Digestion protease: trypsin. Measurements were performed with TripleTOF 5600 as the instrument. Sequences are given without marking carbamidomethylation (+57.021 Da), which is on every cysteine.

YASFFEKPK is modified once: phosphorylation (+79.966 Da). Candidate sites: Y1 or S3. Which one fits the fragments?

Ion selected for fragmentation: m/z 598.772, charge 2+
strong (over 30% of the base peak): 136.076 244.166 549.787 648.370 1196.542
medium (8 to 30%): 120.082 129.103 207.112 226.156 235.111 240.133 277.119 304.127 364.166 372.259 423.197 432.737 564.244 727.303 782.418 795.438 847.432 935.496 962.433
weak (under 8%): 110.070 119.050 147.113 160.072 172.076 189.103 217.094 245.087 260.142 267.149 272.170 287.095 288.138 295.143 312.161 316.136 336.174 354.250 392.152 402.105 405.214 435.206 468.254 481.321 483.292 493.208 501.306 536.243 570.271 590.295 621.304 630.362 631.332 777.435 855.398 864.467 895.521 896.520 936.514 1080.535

The site is S3, that is, YAS[+79.9663]FFEKPK. S3 fits b2 at 235.111 and y7 at 962.433; the alternative, Y1, fails to.

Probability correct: 99%
Explained peaks:
y1: 147.113
y2: 244.166
y3: 372.259
y4: 501.306
y5: 648.370
y6: 795.438
y7: 962.433
b2: 235.111
b3: 402.105
y1-H2O: 129.103
y2-H2O: 226.156
y3-H2O: 354.250
y4-H2O: 483.292
y5-H2O: 630.362
y6-H2O: 777.435
y7-H3PO4: 864.467
y7-H3PO4++: 432.737
y8-H3PO4: 935.496
y8-H3PO4++: 468.254
b2-H2O: 217.094
b3-H3PO4: 304.127
b6-H3PO4: 727.303
b7-H3PO4: 855.398
a2: 207.112
prec-H3PO4++: 549.787
prec: 1196.542
int. FF-CO: 267.149
int. FE: 277.119
int. FF: 295.143
int. FEK: 405.214
F immonium: 120.082
Y immonium: 136.076